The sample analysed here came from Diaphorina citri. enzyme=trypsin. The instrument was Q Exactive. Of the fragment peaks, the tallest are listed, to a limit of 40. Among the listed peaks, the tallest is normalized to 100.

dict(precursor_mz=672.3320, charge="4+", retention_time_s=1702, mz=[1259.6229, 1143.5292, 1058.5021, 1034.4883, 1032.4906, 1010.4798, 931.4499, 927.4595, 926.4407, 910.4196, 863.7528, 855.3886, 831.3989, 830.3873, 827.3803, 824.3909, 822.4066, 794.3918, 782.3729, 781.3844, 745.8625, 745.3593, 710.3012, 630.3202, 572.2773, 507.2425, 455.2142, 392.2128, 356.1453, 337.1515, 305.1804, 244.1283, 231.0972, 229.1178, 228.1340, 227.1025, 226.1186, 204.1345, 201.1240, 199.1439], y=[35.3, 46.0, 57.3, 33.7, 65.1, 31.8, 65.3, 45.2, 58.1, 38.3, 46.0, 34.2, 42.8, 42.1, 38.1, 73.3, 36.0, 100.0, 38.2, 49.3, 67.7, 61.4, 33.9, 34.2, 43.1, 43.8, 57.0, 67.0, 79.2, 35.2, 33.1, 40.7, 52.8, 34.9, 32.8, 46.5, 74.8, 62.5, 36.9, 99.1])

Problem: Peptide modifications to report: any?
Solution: No, there is none to report.

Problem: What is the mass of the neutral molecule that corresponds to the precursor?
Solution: The calculation (m/z − 1.00728) × 4 returns 2685.299 Da.

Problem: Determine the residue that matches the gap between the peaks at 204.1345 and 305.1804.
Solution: With a residue mass of 101.0477, threonine (T) matches the gap of 101.0459.

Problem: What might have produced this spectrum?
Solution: VVEDKPEEVTATEVQTHTSVDSTGK (99%)

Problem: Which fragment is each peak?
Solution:
199.1439  b2
201.1240  internal VT
204.1345  y2
227.1025  internal PE
228.1340  internal VQ
229.1178  internal VE
231.0972  internal TE
244.1283  internal DK
305.1804  y3
356.1453  internal PEE
392.2128  y4
455.2142  b8-NH3++
507.2425  y5
572.2773  y11-NH3++
630.3202  y12++
745.3593  y14++
745.8625  y14++ 13C
794.3918  y8
822.4066  y16-H2O++
831.3989  y16++
926.4407  b8
931.4499  y9
1032.4906  y10
1058.5021  y20++
1143.5292  y11-NH3
1259.6229  y12

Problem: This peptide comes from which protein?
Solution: LOW QUALITY PROTEIN: titin-like (LOC103510529, A0A3Q0IVQ8), residues 65 to 89 (not unique: other genes encoding it, 1).

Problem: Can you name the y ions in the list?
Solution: y2, y3, y4, y5, y8, y9, y10, y12, y14, y16 and y20.